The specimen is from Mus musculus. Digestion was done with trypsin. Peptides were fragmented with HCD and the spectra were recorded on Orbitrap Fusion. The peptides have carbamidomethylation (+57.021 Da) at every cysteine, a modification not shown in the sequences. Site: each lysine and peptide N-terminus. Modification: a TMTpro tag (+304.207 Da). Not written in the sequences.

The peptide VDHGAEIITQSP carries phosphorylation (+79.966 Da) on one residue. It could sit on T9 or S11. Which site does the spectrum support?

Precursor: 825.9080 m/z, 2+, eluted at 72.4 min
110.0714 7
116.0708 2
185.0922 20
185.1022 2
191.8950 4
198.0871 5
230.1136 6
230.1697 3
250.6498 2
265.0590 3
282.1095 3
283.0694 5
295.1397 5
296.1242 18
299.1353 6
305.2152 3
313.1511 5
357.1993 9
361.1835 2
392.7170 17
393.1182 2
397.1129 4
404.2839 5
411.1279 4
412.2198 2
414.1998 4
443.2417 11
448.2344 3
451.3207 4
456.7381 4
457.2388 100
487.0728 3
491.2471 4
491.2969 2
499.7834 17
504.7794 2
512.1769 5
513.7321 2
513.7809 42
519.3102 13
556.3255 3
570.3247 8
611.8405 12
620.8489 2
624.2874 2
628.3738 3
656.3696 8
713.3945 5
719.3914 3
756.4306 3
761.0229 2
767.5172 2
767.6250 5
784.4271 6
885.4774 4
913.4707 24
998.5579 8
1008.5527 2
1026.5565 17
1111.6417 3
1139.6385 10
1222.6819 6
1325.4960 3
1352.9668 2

y2 at 283.0694, y3 at 411.1279 and b9++ at 620.8489 can be matched with the modification on S11, but not with it on T9. The site turns out to be S11: VDHGAEIITQS(ph)P.

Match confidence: 0.99
Identified fragments: b6++ = 457.2388, b7++ = 513.7809, b6 = 913.4707, y2-H3PO4 = 185.0922, b7 = 1026.5565, b2 = 519.3102, b9-H2O++ = 611.8405, b8 = 1139.6385, a7 = 998.5579, b3 = 656.3696, b8++ = 570.3247, immonium H = 110.0714, b5 = 784.4271, int(TQ) = 230.1136, b9-H2O = 1222.6819, y4 = 512.1769, b1 = 404.2839, y2 = 283.0694, b4 = 713.3945, y3-H3PO4 = 313.1511, y4-H3PO4 = 414.1998, a6 = 885.4774, y3 = 411.1279, int(TQS(ph)) = 397.1129, a3 = 628.3738, a8 = 1111.6417, y2-H2O = 265.0590, b6-H2O++ = 448.2344, a5 = 756.4306, b11-H3PO4++ = 719.3914, tag ion = 305.2152, y3-H2O = 393.1182, b9++ = 620.8489, y1 = 116.0708, b7-H2O = 1008.5527, b7-H2O++ = 504.7794